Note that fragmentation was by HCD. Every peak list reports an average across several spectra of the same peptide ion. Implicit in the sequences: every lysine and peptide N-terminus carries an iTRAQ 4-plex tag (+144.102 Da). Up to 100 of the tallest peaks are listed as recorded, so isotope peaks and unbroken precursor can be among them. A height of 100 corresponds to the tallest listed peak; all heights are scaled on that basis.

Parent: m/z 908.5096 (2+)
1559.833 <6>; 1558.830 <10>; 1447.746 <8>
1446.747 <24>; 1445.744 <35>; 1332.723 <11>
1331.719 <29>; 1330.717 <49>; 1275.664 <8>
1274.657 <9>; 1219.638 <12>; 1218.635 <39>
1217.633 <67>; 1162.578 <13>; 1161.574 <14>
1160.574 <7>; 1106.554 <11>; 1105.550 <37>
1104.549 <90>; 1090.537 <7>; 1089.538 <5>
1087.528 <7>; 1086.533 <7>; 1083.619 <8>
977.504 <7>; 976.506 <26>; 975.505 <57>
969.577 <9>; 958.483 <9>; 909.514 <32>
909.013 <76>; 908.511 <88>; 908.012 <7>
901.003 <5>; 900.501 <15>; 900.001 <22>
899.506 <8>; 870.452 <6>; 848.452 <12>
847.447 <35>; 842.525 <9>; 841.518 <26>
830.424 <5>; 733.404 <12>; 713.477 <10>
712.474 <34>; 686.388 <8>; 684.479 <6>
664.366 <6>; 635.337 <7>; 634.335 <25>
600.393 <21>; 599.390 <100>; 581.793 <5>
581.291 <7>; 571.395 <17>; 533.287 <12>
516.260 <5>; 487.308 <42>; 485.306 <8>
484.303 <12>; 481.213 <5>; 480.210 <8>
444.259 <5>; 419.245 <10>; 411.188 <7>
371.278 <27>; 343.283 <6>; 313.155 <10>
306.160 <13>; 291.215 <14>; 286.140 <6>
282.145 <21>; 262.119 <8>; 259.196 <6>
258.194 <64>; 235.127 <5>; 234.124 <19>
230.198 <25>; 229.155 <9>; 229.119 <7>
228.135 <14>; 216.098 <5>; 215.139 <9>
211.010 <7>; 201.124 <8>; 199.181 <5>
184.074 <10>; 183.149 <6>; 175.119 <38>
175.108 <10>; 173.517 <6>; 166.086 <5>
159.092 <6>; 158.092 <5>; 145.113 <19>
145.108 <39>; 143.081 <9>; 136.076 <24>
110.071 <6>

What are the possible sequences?
LIDLLEQNVTNLMR (confidence 99%)

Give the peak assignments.
b4 (599.390) | y9 (1104.549) | prec++ (908.511) | prec++ iso1 (909.013) | y10 (1217.633) | b1 (258.194) | y8 (975.505) | y11 (1330.717) | y10 iso1 (1218.635) | whole tag (145.108) | y1 (175.119) | y9 iso1 (1105.550) | y12 (1445.744) | y7 (847.447) | b5 (712.474) | prec++ iso2 (909.514) | y11 iso1 (1331.719) | b2 (371.278) | y8 iso1 (976.506) | b6 (841.518) | y5 (634.335) | a1 (230.198) | y12 iso1 (1446.747) | prec-NH3++ (900.001) | b4 iso1 (600.393) | a4 (571.395) | prec-NH3++ iso1 (900.501) | internal NL (228.135) | y2 (306.160) | y6 (733.404) | y7 iso1 (848.452) | y4 (533.287) | y10 iso2 (1219.638) | y9 iso2 (1106.554) | y11 iso2 (1332.723) | y13 (1558.830) | y3 (419.245) | b5 iso1 (713.477) | b7 (969.577) | b6 iso1 (842.525) | y8-NH3 (958.483) | prec-H2O++ (899.506) | internal VT (201.124) | y12 iso2 (1447.746) | b8 (1083.619) | y9-NH3 (1087.528) | y8 iso2 (977.504) | internal ID (229.119) | y9-H2O (1086.533) | y5 iso1 (635.337) | y13 iso1 (1559.833) | b1 iso1 (259.196) | a2 (343.283) | a5 (684.479) | y4-NH3 (516.260) | prec-NH3++ iso2 (901.003) | internal TN (216.098) | y7-NH3 (830.424) | y1-NH3 (158.092)

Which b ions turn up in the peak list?
b1, b2, b4, b5, b6, b7 and b8.

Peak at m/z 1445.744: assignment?
Assignment for m/z 1445.744: y12, i.e. the last 12 residues (DLLEQNVTNLMR), charge 1+.

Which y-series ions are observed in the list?
y1, y2, y3, y4, y5, y6, y7, y8, y9, y10, y11, y12 and y13.